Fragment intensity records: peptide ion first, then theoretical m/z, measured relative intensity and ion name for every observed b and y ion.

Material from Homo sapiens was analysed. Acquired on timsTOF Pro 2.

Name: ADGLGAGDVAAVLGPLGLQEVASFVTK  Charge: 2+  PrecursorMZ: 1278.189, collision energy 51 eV
pico 248.160 intens. 24 [y2+]
pico 347.229 intens. 67 [y3+]
pico 357.177 intens. 39 [b4+]
pico 414.198 intens. 49 [b5+]
pico 485.235 intens. 51 [b6+]
pico 494.297 intens. 29 [y4+]
pico 542.257 intens. 40 [b7+]
pico 581.329 intens. 45 [y5+]
pico 652.366 intens. 46 [y6+]
pico 657.284 intens. 13 [b8+]
pico 751.435 intens. 56 [y7+]
pico 756.352 intens. 100 [b9+]
pico 827.389 intens. 48 [b10+]
pico 880.477 intens. 12 [y8+]
pico 898.427 intens. 56 [b11+]
pico 997.495 intens. 73 [b12+]
pico 1008.536 intens. 28 [y9+]
pico 1110.579 intens. 24 [b13+]
pico 1121.620 intens. 25 [y10+]
pico 1167.600 intens. 11 [b14+]
pico 1178.642 intens. 46 [y11+]
pico 1388.778 intens. 40 [y13+]
pico 1445.800 intens. 49 [y14+]

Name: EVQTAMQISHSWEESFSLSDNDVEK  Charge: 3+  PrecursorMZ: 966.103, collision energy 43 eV
pico 229.118 intens. 59 [b2+]
pico 357.177 intens. 54 [b3+]
pico 375.224 intens. 16 [y3+]
pico 490.251 intens. 63 [y4+]
pico 529.262 intens. 73 [b5+]
pico 604.294 intens. 40 [y5+]
pico 660.302 intens. 75 [b6+]
pico 719.321 intens. 24 [y6+]
pico 764.348 intens. 100 [b13++]
pico 788.361 intens. 19 [b7+]
pico 806.353 intens. 100 [y7+]
pico 828.870 intens. 36 [b14++]
pico 901.445 intens. 63 [b8+]
pico 919.437 intens. 71 [y8+]
pico 954.916 intens. 19 [y16++]
pico 989.436 intens. 63 [b17++]
pico 998.432 intens. 76 [y17++]
pico 1006.469 intens. 36 [y9+]
pico 1045.978 intens. 60 [b18++]
pico 1153.537 intens. 32 [y10+]

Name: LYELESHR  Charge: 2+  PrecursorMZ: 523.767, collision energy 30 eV
pico 277.155 intens. 51 [b2+]
pico 399.210 intens. 100 [y3+]
pico 406.197 intens. 35 [b3+]
pico 528.253 intens. 56 [y4+]
pico 641.337 intens. 41 [y5+]
pico 770.379 intens. 46 [y6+]
pico 933.442 intens. 43 [y7+]

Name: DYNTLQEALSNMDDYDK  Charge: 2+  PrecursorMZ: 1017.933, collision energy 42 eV
pico 279.098 intens. 33 [b2+]
pico 393.140 intens. 39 [b3+]
pico 425.203 intens. 74 [y3+]
pico 494.188 intens. 100 [b4+]
pico 540.230 intens. 48 [y4+]
pico 607.272 intens. 61 [b5+]
pico 655.257 intens. 84 [y5+]
pico 735.331 intens. 49 [b6+]
pico 786.297 intens. 55 [y6+]
pico 864.373 intens. 54 [b7+]
pico 900.340 intens. 32 [y7+]
pico 935.411 intens. 52 [b8+]
pico 987.372 intens. 85 [y8+]
pico 1048.495 intens. 35 [b9+]
pico 1100.456 intens. 16 [y9+]
pico 1135.527 intens. 32 [b10+]
pico 1171.494 intens. 61 [y10+]

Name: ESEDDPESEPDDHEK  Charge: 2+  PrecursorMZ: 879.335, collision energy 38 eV
pico 528.241 intens. 63 [y4+]
pico 576.178 intens. 100 [b5+]
pico 643.268 intens. 30 [y5+]
pico 740.321 intens. 58 [y6+]
pico 802.274 intens. 72 [b7+]
pico 869.364 intens. 97 [y7+]
pico 956.396 intens. 66 [y8+]
pico 1018.348 intens. 15 [b9+]
pico 1182.491 intens. 91 [y10+]

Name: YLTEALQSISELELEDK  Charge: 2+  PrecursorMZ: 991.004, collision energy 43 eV
pico 262.140 intens. 40 [y2+]
pico 277.155 intens. 67 [b2+]
pico 378.202 intens. 100 [b3+]
pico 391.182 intens. 71 [y3+]
pico 504.266 intens. 82 [y4+]
pico 507.245 intens. 18 [b4+]
pico 578.282 intens. 42 [b5+]
pico 633.309 intens. 64 [y5+]
pico 691.366 intens. 82 [b6+]
pico 819.425 intens. 84 [b7+]
pico 875.436 intens. 40 [y7+]
pico 906.457 intens. 47 [b8+]
pico 962.468 intens. 64 [y8+]
pico 1019.541 intens. 20 [b9+]
pico 1075.552 intens. 78 [y9+]
pico 1162.584 intens. 24 [y10+]
pico 1290.642 intens. 91 [y11+]
pico 1403.726 intens. 18 [y12+]

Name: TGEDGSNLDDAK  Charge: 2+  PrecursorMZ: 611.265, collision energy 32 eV
pico 333.177 intens. 79 [y3+]
pico 448.204 intens. 83 [y4+]
pico 675.331 intens. 45 [y6+]
pico 762.363 intens. 79 [y7+]
pico 819.384 intens. 79 [y8+]
pico 934.411 intens. 100 [y9+]
pico 1063.454 intens. 76 [y10+]

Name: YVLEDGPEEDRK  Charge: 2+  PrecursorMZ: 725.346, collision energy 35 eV
pico 263.139 intens. 61 [b2+]
pico 303.214 intens. 46 [y2+]
pico 376.223 intens. 48 [b3+]
pico 418.241 intens. 58 [y3+]
pico 505.266 intens. 54 [b4+]
pico 547.283 intens. 25 [y4+]
pico 620.293 intens. 40 [b5+]
pico 676.326 intens. 29 [y5+]
pico 677.314 intens. 49 [b6+]
pico 773.379 intens. 80 [y6+]
pico 830.400 intens. 100 [y7+]
pico 903.409 intens. 22 [b8+]
pico 945.427 intens. 28 [y8+]
pico 1032.452 intens. 56 [b9+]
pico 1074.470 intens. 26 [y9+]
pico 1147.479 intens. 22 [b10+]
pico 1187.554 intens. 29 [y10+]
pico 1303.580 intens. 31 [b11+]